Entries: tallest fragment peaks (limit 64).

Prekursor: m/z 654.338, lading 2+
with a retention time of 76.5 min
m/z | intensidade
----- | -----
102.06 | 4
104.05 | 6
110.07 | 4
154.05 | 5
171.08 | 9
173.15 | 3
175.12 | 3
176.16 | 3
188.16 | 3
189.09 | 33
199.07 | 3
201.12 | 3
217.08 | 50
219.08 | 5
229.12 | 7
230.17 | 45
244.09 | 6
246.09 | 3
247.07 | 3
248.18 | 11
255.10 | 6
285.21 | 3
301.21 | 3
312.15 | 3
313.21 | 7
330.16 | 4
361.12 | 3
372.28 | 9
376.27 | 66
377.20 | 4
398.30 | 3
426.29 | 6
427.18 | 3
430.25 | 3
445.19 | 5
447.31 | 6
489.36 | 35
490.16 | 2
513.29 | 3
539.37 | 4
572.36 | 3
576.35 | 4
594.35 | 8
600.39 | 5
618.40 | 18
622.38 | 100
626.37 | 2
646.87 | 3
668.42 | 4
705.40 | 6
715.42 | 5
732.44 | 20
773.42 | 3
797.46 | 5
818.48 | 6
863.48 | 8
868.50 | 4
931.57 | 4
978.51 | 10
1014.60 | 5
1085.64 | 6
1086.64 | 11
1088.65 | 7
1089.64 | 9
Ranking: {"SEIDMNEIK(+229.16)": "99%"}
Modifications: a TMT 6/10/11-plex tag on K9
Chemical formula: C52[13C]4H95N12[15N]O20S
Calculated mass: 1306.6642 Da
Intensity explained: 55%
Protein match: Annexin A1 (Anxa1, P10107)
Protein's organism: Mus musculus
Measured neutral mass: 1306.661 Da
Interpreted peaks: {"376.27": "y1", "489.36": "y2", "618.40": "y3", "732.44": "y4", "863.48": "y5", "978.51": "y6", "217.08": "b2", "330.16": "b3", "445.19": "b4", "600.39": "y3-H2O", "715.42": "y4-NH3", "199.07": "b2-H2O", "312.15": "b3-H2O", "427.18": "b4-H2O", "189.09": "a2", "201.12": "int ID-CO", "219.08": "int DM-CO", "229.12": "int ID", "244.09": "int NE", "246.09": "int MN", "247.07": "int DM", "361.12": "int DMN", "490.16": "int DMNE", "102.06": "Imm-E", "104.05": "Imm-M", "230.17": "tag ion"}

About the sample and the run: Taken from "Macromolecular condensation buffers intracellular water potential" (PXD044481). Derived from Mus musculus. Sample details: material: primary lung fibroblasts; tmt channels: control, hypoosmotic, hyperosmotic, low temperature, high temperature (duplicates) mixed in one run. Proteins were proteolysed with trypsin. Acquisition details: instrument Q Exactive, fragmentation HCD.